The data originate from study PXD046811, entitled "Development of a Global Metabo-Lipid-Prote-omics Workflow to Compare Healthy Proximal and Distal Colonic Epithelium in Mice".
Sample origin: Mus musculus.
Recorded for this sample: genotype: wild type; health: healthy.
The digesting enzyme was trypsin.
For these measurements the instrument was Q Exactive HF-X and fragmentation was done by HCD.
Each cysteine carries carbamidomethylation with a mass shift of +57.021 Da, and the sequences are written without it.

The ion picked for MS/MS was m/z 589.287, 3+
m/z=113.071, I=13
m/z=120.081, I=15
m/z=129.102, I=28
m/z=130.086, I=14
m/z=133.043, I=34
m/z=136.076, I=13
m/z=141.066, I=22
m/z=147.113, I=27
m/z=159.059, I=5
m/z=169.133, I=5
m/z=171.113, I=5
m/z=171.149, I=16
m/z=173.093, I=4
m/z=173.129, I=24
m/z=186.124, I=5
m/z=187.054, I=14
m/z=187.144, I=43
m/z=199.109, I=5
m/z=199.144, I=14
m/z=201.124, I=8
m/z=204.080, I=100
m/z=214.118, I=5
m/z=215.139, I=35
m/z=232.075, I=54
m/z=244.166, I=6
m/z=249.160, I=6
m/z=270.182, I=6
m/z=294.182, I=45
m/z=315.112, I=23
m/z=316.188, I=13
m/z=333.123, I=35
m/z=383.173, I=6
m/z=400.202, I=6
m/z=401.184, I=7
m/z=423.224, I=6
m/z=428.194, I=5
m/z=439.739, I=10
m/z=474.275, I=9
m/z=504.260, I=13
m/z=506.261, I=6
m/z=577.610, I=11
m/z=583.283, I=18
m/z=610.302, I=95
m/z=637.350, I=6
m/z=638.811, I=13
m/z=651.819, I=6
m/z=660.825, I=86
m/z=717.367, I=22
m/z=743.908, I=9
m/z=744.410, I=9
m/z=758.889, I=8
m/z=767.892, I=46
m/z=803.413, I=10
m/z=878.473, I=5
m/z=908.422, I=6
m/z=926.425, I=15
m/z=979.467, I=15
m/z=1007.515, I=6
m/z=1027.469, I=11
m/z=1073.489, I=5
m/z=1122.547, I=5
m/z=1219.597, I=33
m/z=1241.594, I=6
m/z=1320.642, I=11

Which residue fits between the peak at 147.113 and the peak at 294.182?
Spacing 147.069 -> phenylalanine (F), residue mass 147.068.

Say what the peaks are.
F immonium 120.081, y1-18 129.102, y1-17 130.086, a1 133.043, y1 147.113, internal TP-28 171.113, internal AT 173.093, internal TI-28 187.144, internal TP 199.109, a2 204.080, internal TI 215.139, b2 232.075, y2 294.182, b3-18 315.112, internal TIT 316.188, b3 333.123, y3 423.224, b4-18 428.194, y7^2 439.739, y8^2 504.260, prec-18^3 583.283, y10^2 610.302, y11-18^2 651.819, y11^2 660.825, y12^2 717.367, y13-18^2 758.889, y13^2 767.892, y14^2 803.413, y7 878.473, y8 1007.515, y9 1122.547, y10 1219.597, y11 1320.642

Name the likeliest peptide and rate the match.
CATITPDEARVEEFK, near certain, 99%

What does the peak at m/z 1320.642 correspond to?
m/z 1320.642 corresponds to y11, i.e. the last 11 residues (TPDEARVEEFK), charge 1+.